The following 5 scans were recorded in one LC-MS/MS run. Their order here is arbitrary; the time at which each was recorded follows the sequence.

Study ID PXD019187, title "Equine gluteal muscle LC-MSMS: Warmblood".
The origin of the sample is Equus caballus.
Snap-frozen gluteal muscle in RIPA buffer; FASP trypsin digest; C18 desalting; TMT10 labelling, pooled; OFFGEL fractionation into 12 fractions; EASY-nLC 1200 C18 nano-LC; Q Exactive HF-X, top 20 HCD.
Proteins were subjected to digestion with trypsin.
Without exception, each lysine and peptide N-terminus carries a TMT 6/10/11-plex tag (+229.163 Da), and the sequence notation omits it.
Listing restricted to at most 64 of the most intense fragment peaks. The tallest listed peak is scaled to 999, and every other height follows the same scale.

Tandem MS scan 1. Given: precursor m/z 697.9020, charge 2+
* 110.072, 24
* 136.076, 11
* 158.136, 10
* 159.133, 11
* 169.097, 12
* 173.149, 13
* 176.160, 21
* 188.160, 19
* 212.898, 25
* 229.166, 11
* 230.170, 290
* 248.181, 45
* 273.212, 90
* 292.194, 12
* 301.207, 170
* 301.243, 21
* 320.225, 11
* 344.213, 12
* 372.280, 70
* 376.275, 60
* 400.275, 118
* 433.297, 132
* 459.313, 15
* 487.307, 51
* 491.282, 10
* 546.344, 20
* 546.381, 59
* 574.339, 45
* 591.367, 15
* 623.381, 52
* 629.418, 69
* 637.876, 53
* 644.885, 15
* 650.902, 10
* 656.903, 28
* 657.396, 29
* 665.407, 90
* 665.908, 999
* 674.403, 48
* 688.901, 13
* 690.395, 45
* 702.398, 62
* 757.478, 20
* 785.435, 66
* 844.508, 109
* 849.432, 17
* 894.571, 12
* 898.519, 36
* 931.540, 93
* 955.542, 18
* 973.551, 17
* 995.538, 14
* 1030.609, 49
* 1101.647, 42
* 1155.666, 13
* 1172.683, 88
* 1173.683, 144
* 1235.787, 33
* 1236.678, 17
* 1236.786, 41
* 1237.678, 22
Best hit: AVSSQM(+15.99)IGK
ID confidence: very high
Marked peaks:
* 110.072, 24 [unknown]
* 136.076, 11 [unknown]
* 158.136, 10 [unknown]
* 159.133, 11 [unknown]
* 169.097, 12 [unknown]
* 173.149, 13 [unknown]
* 176.160, 21 [unknown]
* 188.160, 19 [unknown]
* 212.898, 25 [unknown]
* 229.166, 11 [unknown]
* 230.170, 290 [cleaved tag]
* 248.181, 45 [unknown]
* 273.212, 90 [a1]
* 292.194, 12 [unknown]
* 301.207, 170 [b1]
* 301.243, 21 [unknown]
* 320.225, 11 [unknown]
* 344.213, 12 [unknown]
* 372.280, 70 [a2]
* 376.275, 60 [y1]
* 400.275, 118 [b2]
* 433.297, 132 [y2]
* 459.313, 15 [a3]
* 487.307, 51 [b3]
* 491.282, 10 [unknown]
* 546.344, 20 [a4]
* 546.381, 59 [y3]
* 574.339, 45 [b4]
* 591.367, 15 [unknown]
* 623.381, 52 [unknown]
* 629.418, 69 [y4-CH4SO]
* 637.876, 53 [unknown]
* 644.885, 15 [unknown]
* 650.902, 10 [unknown]
* 656.903, 28 [unknown]
* 657.396, 29 [unknown]
* 665.407, 90 [unknown]
* 665.908, 999 [precursor-CH4SO^2]
* 674.403, 48 [a5]
* 688.901, 13 [precursor-H2O^2]
* 690.395, 45 [unknown]
* 702.398, 62 [b5]
* 757.478, 20 [y5-CH4SO]
* 785.435, 66 [b6-CH4SO]
* 844.508, 109 [y6-CH4SO]
* 849.432, 17 [b6]
* 894.571, 12 [unknown]
* 898.519, 36 [b7-CH4SO]
* 931.540, 93 [y7-CH4SO]
* 955.542, 18 [b8-CH4SO]
* 973.551, 17 [unknown]
* 995.538, 14 [y7]
* 1030.609, 49 [y8-CH4SO]
* 1101.647, 42 [unknown]
* 1155.666, 13 [unknown]
* 1172.683, 88 [unknown]
* 1173.683, 144 [unknown]
* 1235.787, 33 [unknown]
* 1236.678, 17 [unknown]
* 1236.786, 41 [unknown]
* 1237.678, 22 [unknown]
RT (min): 40.2

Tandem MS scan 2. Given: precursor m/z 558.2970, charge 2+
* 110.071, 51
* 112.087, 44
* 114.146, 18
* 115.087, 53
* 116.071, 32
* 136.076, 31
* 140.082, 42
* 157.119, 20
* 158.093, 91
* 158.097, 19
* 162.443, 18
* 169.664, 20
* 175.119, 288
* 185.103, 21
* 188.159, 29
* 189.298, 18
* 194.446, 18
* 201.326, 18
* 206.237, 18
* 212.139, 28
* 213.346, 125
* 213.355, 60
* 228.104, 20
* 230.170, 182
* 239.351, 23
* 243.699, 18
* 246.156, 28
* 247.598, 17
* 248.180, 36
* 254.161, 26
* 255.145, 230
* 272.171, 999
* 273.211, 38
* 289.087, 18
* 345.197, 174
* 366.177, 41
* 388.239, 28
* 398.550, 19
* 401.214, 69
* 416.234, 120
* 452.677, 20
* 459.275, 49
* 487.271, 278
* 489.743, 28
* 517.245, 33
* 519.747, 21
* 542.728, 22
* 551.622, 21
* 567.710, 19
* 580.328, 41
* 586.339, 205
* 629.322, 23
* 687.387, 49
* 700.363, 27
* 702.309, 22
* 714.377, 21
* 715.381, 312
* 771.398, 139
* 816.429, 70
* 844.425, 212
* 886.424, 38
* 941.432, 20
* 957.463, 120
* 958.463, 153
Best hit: DAAVEEPR
ID confidence: very high
Marked peaks:
* 110.071, 51 [unknown]
* 112.087, 44 [R-NH3 immonium]
* 114.146, 18 [unknown]
* 115.087, 53 [unknown]
* 116.071, 32 [unknown]
* 136.076, 31 [unknown]
* 140.082, 42 [unknown]
* 157.119, 20 [unknown]
* 158.093, 91 [y1-NH3]
* 158.097, 19 [unknown]
* 162.443, 18 [unknown]
* 169.664, 20 [unknown]
* 175.119, 288 [y1]
* 185.103, 21 [unknown]
* 188.159, 29 [unknown]
* 189.298, 18 [unknown]
* 194.446, 18 [unknown]
* 201.326, 18 [unknown]
* 206.237, 18 [unknown]
* 212.139, 28 [unknown]
* 213.346, 125 [unknown]
* 213.355, 60 [unknown]
* 228.104, 20 [unknown]
* 230.170, 182 [cleaved tag]
* 239.351, 23 [unknown]
* 243.699, 18 [unknown]
* 246.156, 28 [unknown]
* 247.598, 17 [unknown]
* 248.180, 36 [unknown]
* 254.161, 26 [y2-H2O]
* 255.145, 230 [y2-NH3]
* 272.171, 999 [y2]
* 273.211, 38 [unknown]
* 289.087, 18 [unknown]
* 345.197, 174 [b1]
* 366.177, 41 [unknown]
* 388.239, 28 [a2]
* 398.550, 19 [unknown]
* 401.214, 69 [y3]
* 416.234, 120 [b2]
* 452.677, 20 [unknown]
* 459.275, 49 [a3]
* 487.271, 278 [b3]
* 489.743, 28 [unknown]
* 517.245, 33 [unknown]
* 519.747, 21 [unknown]
* 542.728, 22 [unknown]
* 551.622, 21 [unknown]
* 567.710, 19 [unknown]
* 580.328, 41 [unknown]
* 586.339, 205 [b4]
* 629.322, 23 [y5]
* 687.387, 49 [a5]
* 700.363, 27 [y6]
* 702.309, 22 [unknown]
* 714.377, 21 [unknown]
* 715.381, 312 [b5]
* 771.398, 139 [y7]
* 816.429, 70 [a6]
* 844.425, 212 [b6]
* 886.424, 38 [unknown]
* 941.432, 20 [unknown]
* 957.463, 120 [unknown]
* 958.463, 153 [unknown]
RT (min): 30.6

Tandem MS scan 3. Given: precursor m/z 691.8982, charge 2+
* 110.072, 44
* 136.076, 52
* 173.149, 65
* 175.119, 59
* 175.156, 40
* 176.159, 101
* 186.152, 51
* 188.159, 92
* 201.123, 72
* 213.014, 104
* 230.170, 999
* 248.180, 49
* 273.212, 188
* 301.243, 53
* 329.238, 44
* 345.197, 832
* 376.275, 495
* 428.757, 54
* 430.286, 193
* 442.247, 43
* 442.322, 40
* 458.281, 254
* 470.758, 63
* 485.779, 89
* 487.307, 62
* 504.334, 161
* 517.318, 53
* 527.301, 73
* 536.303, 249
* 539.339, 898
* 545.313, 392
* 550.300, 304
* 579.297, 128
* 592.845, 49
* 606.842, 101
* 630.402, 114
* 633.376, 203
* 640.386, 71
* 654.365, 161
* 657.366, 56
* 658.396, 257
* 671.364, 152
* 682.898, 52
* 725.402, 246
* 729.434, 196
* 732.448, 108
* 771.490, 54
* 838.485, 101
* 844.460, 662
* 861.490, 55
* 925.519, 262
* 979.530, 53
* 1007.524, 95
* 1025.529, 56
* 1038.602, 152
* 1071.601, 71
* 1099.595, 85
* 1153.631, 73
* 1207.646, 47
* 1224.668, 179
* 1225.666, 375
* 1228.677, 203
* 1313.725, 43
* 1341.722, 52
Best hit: DISLADYK
ID confidence: very high
Marked peaks:
* 110.072, 44 [unknown]
* 136.076, 52 [Y immonium]
* 173.149, 65 [unknown]
* 175.119, 59 [unknown]
* 175.156, 40 [unknown]
* 176.159, 101 [unknown]
* 186.152, 51 [unknown]
* 188.159, 92 [unknown]
* 201.123, 72 [int(IS)]
* 213.014, 104 [unknown]
* 230.170, 999 [cleaved tag]
* 248.180, 49 [unknown]
* 273.212, 188 [unknown]
* 301.243, 53 [unknown]
* 329.238, 44 [unknown]
* 345.197, 832 [b1]
* 376.275, 495 [y1]
* 428.757, 54 [unknown]
* 430.286, 193 [a2]
* 442.247, 43 [unknown]
* 442.322, 40 [unknown]
* 458.281, 254 [b2]
* 470.758, 63 [unknown]
* 485.779, 89 [unknown]
* 487.307, 62 [unknown]
* 504.334, 161 [unknown]
* 517.318, 53 [a3]
* 527.301, 73 [b3-H2O]
* 536.303, 249 [unknown]
* 539.339, 898 [y2]
* 545.313, 392 [b3]
* 550.300, 304 [unknown]
* 579.297, 128 [unknown]
* 592.845, 49 [unknown]
* 606.842, 101 [unknown]
* 630.402, 114 [a4]
* 633.376, 203 [unknown]
* 640.386, 71 [b4-H2O]
* 654.365, 161 [y3]
* 657.366, 56 [unknown]
* 658.396, 257 [b4]
* 671.364, 152 [unknown]
* 682.898, 52 [precursor-H2O^2]
* 725.402, 246 [y4]
* 729.434, 196 [b5]
* 732.448, 108 [unknown]
* 771.490, 54 [unknown]
* 838.485, 101 [y5]
* 844.460, 662 [b6]
* 861.490, 55 [unknown]
* 925.519, 262 [y6]
* 979.530, 53 [a7]
* 1007.524, 95 [b7]
* 1025.529, 56 [unknown]
* 1038.602, 152 [y7]
* 1071.601, 71 [unknown]
* 1099.595, 85 [unknown]
* 1153.631, 73 [unknown]
* 1207.646, 47 [unknown]
* 1224.668, 179 [unknown]
* 1225.666, 375 [unknown]
* 1228.677, 203 [unknown]
* 1313.725, 43 [unknown]
* 1341.722, 52 [unknown]
RT (min): 65.5

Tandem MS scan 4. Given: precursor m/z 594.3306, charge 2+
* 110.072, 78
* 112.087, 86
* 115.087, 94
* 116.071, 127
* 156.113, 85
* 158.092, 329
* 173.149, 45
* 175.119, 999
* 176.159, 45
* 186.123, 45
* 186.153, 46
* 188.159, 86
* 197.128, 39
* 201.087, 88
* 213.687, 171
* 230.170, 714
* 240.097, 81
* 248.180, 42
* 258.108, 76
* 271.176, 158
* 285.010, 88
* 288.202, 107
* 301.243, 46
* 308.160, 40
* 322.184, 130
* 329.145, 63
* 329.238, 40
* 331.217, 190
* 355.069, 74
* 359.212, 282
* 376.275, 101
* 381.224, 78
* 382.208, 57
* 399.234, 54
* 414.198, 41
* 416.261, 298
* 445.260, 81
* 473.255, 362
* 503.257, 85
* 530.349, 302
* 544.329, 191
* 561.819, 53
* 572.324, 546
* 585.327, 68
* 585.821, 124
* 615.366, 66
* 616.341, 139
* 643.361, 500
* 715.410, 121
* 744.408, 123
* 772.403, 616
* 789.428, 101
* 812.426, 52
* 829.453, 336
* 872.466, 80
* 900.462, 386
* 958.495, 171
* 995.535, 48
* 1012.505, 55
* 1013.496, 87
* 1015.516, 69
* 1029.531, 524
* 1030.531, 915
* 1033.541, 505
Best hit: ENVAEQLR
ID confidence: very high
Marked peaks:
* 110.072, 78 [unknown]
* 112.087, 86 [R-NH3 immonium]
* 115.087, 94 [unknown]
* 116.071, 127 [unknown]
* 156.113, 85 [unknown]
* 158.092, 329 [y1-NH3]
* 173.149, 45 [unknown]
* 175.119, 999 [y1]
* 176.159, 45 [unknown]
* 186.123, 45 [unknown]
* 186.153, 46 [unknown]
* 188.159, 86 [unknown]
* 197.128, 39 [unknown]
* 201.087, 88 [int(AE)]
* 213.687, 171 [unknown]
* 230.170, 714 [cleaved tag]
* 240.097, 81 [int(EQ-H2O)]
* 248.180, 42 [unknown]
* 258.108, 76 [int(EQ)]
* 271.176, 158 [y2-NH3]
* 285.010, 88 [unknown]
* 288.202, 107 [y2]
* 301.243, 46 [unknown]
* 308.160, 40 [unknown]
* 322.184, 130 [unknown]
* 329.145, 63 [int(AEQ)]
* 329.238, 40 [unknown]
* 331.217, 190 [a1]
* 355.069, 74 [unknown]
* 359.212, 282 [b1]
* 376.275, 101 [unknown]
* 381.224, 78 [unknown]
* 382.208, 57 [unknown]
* 399.234, 54 [y3-NH3]
* 414.198, 41 [int(NVAE)]
* 416.261, 298 [y3]
* 445.260, 81 [a2]
* 473.255, 362 [b2]
* 503.257, 85 [unknown]
* 530.349, 302 [unknown]
* 544.329, 191 [a3]
* 561.819, 53 [unknown]
* 572.324, 546 [b3]
* 585.327, 68 [precursor-H2O^2]
* 585.821, 124 [precursor-NH3^2]
* 615.366, 66 [a4]
* 616.341, 139 [y5]
* 643.361, 500 [b4]
* 715.410, 121 [y6]
* 744.408, 123 [a5]
* 772.403, 616 [b5]
* 789.428, 101 [unknown]
* 812.426, 52 [y7-NH3]
* 829.453, 336 [y7]
* 872.466, 80 [a6]
* 900.462, 386 [b6]
* 958.495, 171 [unknown]
* 995.535, 48 [b7-H2O]
* 1012.505, 55 [unknown]
* 1013.496, 87 [unknown]
* 1015.516, 69 [unknown]
* 1029.531, 524 [unknown]
* 1030.531, 915 [unknown]
* 1033.541, 505 [unknown]
RT (min): 41.4

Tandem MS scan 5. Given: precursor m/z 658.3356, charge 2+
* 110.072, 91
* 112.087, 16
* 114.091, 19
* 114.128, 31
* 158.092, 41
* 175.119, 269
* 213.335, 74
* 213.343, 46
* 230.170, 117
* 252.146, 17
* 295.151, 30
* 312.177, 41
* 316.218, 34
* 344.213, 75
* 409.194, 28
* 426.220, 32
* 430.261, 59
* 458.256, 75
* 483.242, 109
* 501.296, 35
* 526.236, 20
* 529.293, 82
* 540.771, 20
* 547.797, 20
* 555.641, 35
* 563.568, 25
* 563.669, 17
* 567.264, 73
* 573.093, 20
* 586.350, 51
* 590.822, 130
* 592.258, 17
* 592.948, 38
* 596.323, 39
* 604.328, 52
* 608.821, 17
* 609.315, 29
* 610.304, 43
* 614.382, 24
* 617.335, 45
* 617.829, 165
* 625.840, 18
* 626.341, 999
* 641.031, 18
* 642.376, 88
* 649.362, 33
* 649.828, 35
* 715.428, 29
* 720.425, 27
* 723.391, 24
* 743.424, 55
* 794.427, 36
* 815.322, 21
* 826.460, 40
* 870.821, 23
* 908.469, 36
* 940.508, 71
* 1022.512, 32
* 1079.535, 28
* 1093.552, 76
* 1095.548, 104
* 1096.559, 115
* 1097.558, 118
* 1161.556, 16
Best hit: NNAITM(+15.99)NHR
ID confidence: very high
Marked peaks:
* 110.072, 91 [H immonium]
* 112.087, 16 [R-NH3 immonium]
* 114.091, 19 [unknown]
* 114.128, 31 [unknown]
* 158.092, 41 [y1-NH3]
* 175.119, 269 [y1]
* 213.335, 74 [unknown]
* 213.343, 46 [unknown]
* 230.170, 117 [cleaved tag]
* 252.146, 17 [unknown]
* 295.151, 30 [y2-NH3]
* 312.177, 41 [y2]
* 316.218, 34 [a1]
* 344.213, 75 [b1]
* 409.194, 28 [y3-NH3]
* 426.220, 32 [y3]
* 430.261, 59 [a2]
* 458.256, 75 [b2]
* 483.242, 109 [unknown]
* 501.296, 35 [a3]
* 526.236, 20 [unknown]
* 529.293, 82 [b3]
* 540.771, 20 [unknown]
* 547.797, 20 [unknown]
* 555.641, 35 [unknown]
* 563.568, 25 [unknown]
* 563.669, 17 [unknown]
* 567.264, 73 [unknown]
* 573.093, 20 [unknown]
* 586.350, 51 [unknown]
* 590.822, 130 [unknown]
* 592.258, 17 [unknown]
* 592.948, 38 [unknown]
* 596.323, 39 [unknown]
* 604.328, 52 [unknown]
* 608.821, 17 [unknown]
* 609.315, 29 [unknown]
* 610.304, 43 [y5-CH4SO]
* 614.382, 24 [a4]
* 617.335, 45 [unknown]
* 617.829, 165 [unknown]
* 625.840, 18 [unknown]
* 626.341, 999 [precursor-CH4SO^2]
* 641.031, 18 [unknown]
* 642.376, 88 [b4]
* 649.362, 33 [unknown]
* 649.828, 35 [precursor-NH3^2]
* 715.428, 29 [a5]
* 720.425, 27 [unknown]
* 723.391, 24 [y6-CH4SO]
* 743.424, 55 [b5]
* 794.427, 36 [y7-CH4SO]
* 815.322, 21 [unknown]
* 826.460, 40 [b6-CH4SO]
* 870.821, 23 [unknown]
* 908.469, 36 [y8-CH4SO]
* 940.508, 71 [b7-CH4SO]
* 1022.512, 32 [unknown]
* 1079.535, 28 [unknown]
* 1093.552, 76 [unknown]
* 1095.548, 104 [unknown]
* 1096.559, 115 [unknown]
* 1097.558, 118 [unknown]
* 1161.556, 16 [unknown]
RT (min): 19.0